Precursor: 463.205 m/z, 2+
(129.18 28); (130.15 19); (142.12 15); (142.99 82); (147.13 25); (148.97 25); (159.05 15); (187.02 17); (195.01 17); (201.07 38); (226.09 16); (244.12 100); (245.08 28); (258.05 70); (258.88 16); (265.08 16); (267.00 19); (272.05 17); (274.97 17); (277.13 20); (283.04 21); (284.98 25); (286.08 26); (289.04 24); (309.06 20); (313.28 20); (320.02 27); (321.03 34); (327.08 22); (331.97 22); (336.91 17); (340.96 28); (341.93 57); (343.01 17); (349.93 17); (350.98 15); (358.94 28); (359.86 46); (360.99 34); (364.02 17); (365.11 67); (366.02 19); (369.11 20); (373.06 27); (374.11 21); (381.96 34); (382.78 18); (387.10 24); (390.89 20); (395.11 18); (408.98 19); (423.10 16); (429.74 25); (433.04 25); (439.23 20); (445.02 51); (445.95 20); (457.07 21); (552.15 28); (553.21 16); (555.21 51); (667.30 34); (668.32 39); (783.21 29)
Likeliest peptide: AADLGSS[+79.9663]PK
Confidence in the match: 65%
Runners-up: AADLGS[+79.9663]SPK, 25%; EKENT[+79.9663]PK, 10%
Protein match: Microcephalin (Mcph1, Q7TT79)
Residues: 352-360
Measured neutral mass: 924.395 Da
Peak annotations under the best match:
b2 142.99
y1 147.13
y2-H2O 226.09
y2 244.12
b3 258.05
y5 555.21
y6 668.32
y7 783.21

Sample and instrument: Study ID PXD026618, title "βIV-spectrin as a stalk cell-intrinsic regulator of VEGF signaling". Biological source: Mus musculus. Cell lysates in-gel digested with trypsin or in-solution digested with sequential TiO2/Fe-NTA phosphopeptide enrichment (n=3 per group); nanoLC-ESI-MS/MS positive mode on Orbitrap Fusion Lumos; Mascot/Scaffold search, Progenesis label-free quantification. Conditions of this sample: material: endothelial cells; extract: phosphopeptide enrichment, Fe-NTA. Spectrometer: Orbitrap Fusion Lumos. Expect fragment mass errors of up to 0.5 m/z.